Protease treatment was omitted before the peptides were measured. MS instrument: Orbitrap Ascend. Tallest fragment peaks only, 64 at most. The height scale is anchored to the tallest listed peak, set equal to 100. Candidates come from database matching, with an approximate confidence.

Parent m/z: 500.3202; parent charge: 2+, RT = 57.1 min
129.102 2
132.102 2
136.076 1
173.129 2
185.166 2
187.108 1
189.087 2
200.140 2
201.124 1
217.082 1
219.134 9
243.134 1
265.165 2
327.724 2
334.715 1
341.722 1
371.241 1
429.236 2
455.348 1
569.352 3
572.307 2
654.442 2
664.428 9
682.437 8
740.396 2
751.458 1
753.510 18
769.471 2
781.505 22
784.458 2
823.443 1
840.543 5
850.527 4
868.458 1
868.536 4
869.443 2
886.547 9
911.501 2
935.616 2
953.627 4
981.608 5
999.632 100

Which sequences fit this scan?
NIRGKLVSL
Match probability: 0.98
Competing matches: none

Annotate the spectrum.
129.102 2 unassigned
132.102 2 y1
136.076 1 unassigned
173.129 2 unassigned
185.166 2 unassigned
187.108 1 unassigned
189.087 2 unassigned
200.140 2 a2
201.124 1 y2-H2O
217.082 1 unassigned
219.134 9 y2
243.134 1 unassigned
265.165 2 unassigned
327.724 2 unassigned
334.715 1 unassigned
341.722 1 b6^2+
371.241 1 unassigned
429.236 2 unassigned
455.348 1 unassigned
569.352 3 b5
572.307 2 unassigned
654.442 2 a6
664.428 9 b6-H2O
682.437 8 b6
740.396 2 unassigned
751.458 1 unassigned
753.510 18 a7
769.471 2 unassigned
781.505 22 b7
784.458 2 unassigned
823.443 1 unassigned
840.543 5 a8
850.527 4 b8-H2O
868.458 1 unassigned
868.536 4 b8
869.443 2 unassigned
886.547 9 unassigned
911.501 2 unassigned
935.616 2 unassigned
953.627 4 unassigned
981.608 5 unassigned
999.632 100 precursor
Looks chimeric with: SENKLPAEL (2+), giving b2 217.082, y4 429.236, b5 572.307, b7 740.396, y7 784.458, b8 869.443